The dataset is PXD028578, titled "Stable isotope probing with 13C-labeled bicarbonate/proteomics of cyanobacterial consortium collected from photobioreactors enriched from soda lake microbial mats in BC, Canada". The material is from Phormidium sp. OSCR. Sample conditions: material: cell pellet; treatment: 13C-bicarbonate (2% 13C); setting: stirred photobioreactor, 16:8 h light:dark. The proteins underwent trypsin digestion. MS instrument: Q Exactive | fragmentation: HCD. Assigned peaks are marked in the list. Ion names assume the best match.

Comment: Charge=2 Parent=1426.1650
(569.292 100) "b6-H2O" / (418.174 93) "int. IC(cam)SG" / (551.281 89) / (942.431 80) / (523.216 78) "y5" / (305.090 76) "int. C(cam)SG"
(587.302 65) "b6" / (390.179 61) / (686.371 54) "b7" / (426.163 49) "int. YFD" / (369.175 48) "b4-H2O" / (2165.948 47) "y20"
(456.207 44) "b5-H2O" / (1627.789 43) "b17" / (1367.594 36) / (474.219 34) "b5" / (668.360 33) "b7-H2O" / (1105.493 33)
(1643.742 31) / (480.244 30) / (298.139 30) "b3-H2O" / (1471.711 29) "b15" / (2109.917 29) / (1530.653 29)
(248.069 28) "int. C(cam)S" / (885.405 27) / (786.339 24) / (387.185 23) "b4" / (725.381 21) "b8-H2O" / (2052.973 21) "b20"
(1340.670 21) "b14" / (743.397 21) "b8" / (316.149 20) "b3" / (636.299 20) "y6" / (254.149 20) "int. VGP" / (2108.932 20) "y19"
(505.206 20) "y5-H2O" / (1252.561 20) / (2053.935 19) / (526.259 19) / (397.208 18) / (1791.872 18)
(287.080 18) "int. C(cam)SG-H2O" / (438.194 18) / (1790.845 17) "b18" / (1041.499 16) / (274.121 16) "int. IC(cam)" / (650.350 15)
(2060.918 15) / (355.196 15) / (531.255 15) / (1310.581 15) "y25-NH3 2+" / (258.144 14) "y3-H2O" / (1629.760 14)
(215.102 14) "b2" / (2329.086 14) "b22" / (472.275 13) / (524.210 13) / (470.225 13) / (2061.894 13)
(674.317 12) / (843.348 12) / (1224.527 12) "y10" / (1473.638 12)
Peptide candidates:
#1 DVTASLVGPDAGKEMGVYFDYIC(cam)SGLS 0.99
Modified residues: carbamidomethylation on C23
Formula: C125H191N29O43S2
Calculated mass: 2850.3092 Da
Precursor mass error: +2.2 ppm
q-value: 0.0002
Stretches of unproven order: D1-V2, P9-E14, G16-V17, F19-D20, C23-S27